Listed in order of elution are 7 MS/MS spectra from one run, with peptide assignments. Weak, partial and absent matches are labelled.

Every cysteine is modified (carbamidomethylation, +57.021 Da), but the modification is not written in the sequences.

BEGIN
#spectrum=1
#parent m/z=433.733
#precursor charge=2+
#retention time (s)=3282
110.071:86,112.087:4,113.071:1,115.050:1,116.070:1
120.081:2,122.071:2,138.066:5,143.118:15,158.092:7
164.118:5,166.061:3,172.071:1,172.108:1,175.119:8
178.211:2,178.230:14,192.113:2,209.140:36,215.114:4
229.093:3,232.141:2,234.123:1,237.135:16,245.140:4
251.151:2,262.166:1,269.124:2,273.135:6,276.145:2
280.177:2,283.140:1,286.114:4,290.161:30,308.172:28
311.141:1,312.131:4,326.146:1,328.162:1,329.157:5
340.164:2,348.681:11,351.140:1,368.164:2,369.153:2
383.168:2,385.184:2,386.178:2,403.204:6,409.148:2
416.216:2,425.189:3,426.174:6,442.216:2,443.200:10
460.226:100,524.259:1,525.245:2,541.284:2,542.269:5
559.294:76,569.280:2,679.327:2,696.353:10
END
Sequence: unassigned

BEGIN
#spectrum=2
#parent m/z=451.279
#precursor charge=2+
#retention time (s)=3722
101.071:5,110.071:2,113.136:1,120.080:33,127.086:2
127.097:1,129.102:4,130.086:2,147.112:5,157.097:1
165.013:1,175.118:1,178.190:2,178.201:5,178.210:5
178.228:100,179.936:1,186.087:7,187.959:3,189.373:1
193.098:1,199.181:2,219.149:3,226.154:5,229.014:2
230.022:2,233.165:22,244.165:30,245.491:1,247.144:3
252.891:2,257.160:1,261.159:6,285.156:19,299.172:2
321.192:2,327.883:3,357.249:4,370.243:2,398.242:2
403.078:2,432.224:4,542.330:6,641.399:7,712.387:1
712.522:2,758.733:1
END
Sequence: LFVGQIPK
Chance of being right: 0.80
Fragment matches:
mz,ion
101.071,imm Q
120.080,imm F
129.102,y1-H2O+
130.086,y1-NH3+
147.112,y1+
226.154,y2-H2O+
233.165,a2+
244.165,y2+
261.159,b2+
285.156,int. VGQ
299.172,int. GQI
357.249,y3+
398.242,int. VGQI
432.224,int. FVGQ
542.330,y5+
641.399,y6+

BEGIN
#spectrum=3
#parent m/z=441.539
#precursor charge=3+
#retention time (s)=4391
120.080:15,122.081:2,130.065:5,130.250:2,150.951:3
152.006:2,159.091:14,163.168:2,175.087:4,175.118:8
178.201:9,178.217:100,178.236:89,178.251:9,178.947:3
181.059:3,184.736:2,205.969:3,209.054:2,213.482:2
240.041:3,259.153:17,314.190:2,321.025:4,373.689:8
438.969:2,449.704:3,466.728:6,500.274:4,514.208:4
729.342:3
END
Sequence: ENFWNDWRR
Chance of being right: 0.90
Modifications: none; Explained intensity: 23%
Fragment matches:
mz,ion
120.080,imm F
159.091,imm W
175.118,y1+
259.153,y3++
314.190,y2-NH3+
373.689,y5++
466.728,y6++
500.274,y3-NH3+
729.342,y5-NH3+

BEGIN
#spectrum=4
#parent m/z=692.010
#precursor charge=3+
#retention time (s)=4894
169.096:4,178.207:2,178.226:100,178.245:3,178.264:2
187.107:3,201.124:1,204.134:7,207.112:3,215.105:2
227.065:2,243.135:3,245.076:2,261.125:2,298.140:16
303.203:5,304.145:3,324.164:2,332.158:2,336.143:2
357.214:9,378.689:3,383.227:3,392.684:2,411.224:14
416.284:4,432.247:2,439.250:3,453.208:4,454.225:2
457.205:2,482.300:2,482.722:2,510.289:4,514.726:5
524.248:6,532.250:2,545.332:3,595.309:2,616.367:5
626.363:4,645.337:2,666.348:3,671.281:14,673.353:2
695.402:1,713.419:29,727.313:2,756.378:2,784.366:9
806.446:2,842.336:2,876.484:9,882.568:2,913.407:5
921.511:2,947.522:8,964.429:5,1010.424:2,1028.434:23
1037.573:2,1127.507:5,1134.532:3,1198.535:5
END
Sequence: no reliable match

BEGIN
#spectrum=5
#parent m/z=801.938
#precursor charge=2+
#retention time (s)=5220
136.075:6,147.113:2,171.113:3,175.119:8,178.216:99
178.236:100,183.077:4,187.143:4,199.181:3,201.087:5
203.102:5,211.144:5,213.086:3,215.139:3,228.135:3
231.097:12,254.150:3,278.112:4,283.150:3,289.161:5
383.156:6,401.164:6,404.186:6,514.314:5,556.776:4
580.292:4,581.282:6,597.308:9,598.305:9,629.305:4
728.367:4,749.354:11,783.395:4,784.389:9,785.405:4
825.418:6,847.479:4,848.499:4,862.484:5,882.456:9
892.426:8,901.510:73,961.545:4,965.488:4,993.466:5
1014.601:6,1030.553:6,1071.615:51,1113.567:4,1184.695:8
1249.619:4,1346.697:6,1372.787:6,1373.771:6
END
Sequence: TESTIGLPIIQSSTR
Chance of being right: 0.90
Modifications: none; Explained intensity: 30%
Fragment matches:
mz,ion
175.119,y1+
203.102,a2+
213.086,b2-H2O+
231.097,b2+
401.164,b4-H2O+
901.510,y8+
1014.601,y9+
1071.615,y10+
1184.695,y11+
1372.787,y13+

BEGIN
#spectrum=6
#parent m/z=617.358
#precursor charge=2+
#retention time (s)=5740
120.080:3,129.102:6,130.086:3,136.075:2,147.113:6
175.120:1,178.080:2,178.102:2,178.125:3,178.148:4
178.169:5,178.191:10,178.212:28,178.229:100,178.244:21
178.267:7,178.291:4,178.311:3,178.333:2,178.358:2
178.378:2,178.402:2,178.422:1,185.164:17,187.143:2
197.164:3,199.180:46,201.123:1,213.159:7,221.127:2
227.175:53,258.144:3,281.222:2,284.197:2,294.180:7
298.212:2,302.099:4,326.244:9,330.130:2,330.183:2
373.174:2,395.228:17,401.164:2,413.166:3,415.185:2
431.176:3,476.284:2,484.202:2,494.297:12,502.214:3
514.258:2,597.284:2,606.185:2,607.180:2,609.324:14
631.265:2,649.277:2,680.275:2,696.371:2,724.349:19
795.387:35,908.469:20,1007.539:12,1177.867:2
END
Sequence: LLLEGAIETFK
Chance of being right: 0.50
Fragment matches:
mz,ion
120.080,imm F
129.102,y1-H2O+
130.086,y1-NH3+
147.113,y1+
199.180,a2+
227.175,b2+
294.180,y2+
395.228,y3+
1007.539,y9+

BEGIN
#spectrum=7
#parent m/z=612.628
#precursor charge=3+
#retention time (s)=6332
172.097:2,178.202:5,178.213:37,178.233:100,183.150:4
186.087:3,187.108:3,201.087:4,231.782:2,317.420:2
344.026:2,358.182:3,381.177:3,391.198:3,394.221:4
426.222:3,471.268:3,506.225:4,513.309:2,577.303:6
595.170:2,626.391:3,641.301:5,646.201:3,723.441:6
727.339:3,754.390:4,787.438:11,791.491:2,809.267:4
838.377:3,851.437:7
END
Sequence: DKFDFGQFPIM(ox)LM(ox)SK
Chance of being right: 0.90
Modifications: oxidation on M11 and oxidation on M13; Explained intensity: 21%
Fragment matches:
mz,ion
381.177,y3+
391.198,b3+
394.221,y7-CH4SO++
426.222,y7++
506.225,b4+
577.303,y5-CH4SO+
641.301,y5+
754.390,y6+
787.438,y7-CH4SO+
838.377,b7+
851.437,y7+

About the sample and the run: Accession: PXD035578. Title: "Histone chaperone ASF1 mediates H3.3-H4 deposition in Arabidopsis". The biological material was derived from Arabidopsis thaliana. Sample details: strain: Col-0; method: IP-MS, 140 min gradient, Orbitrap. Cleavage enzyme: trypsin. The fragments were produced by HCD.